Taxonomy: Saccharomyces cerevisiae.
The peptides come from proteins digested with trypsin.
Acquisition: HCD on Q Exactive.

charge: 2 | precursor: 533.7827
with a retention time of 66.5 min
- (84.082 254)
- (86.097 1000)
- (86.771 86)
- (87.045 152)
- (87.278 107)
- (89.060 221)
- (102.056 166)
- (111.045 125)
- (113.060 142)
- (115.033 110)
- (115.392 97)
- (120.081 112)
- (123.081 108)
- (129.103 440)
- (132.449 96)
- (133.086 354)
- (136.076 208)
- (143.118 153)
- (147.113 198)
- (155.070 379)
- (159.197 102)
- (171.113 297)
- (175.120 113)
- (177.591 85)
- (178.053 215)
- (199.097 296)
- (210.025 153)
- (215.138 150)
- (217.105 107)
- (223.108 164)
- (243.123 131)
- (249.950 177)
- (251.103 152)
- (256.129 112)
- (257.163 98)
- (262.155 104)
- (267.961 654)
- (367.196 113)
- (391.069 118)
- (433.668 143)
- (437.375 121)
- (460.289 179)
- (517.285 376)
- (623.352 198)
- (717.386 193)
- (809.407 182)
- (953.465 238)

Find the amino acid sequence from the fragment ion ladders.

Precursor (2+) at m/z 533.7827: neutral mass 1065.551 Da.

We read the y series from the C-terminus, starting from water plus a proton (19.018):
y1 175.120: +156.102 = R
y2 262.155: +87.035 = S
y4 460.289: +198.134 = a gap consistent with V + V
y5 623.352: +163.063 = Y
y7 809.407: +186.055 = a gap, perhaps A + D, or E + G
y9 953.465: +144.058 = a gap, perhaps G + S
What remains between the final y ion and the whole peptide (MH+)? 113.09 = L/I

Partial sequence: L[gap 144.058][gap 186.055]Y[gap 198.134]SR. Each L may be isoleucine.

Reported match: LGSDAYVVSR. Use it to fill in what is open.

144.058 = GS (calculated 144.053)
186.055 = DA (calculated 186.064)
198.134 = VV (calculated 198.137)
Peptide mass: 1065.545 Da (calculated).

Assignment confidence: 99%
Fragment ions:
175.120  y1
262.155  y2
460.289  y4
623.352  y5
809.407  y7
953.465  y9
171.113  b2
143.118  a2
86.097  immonium L/I
136.076  immonium Y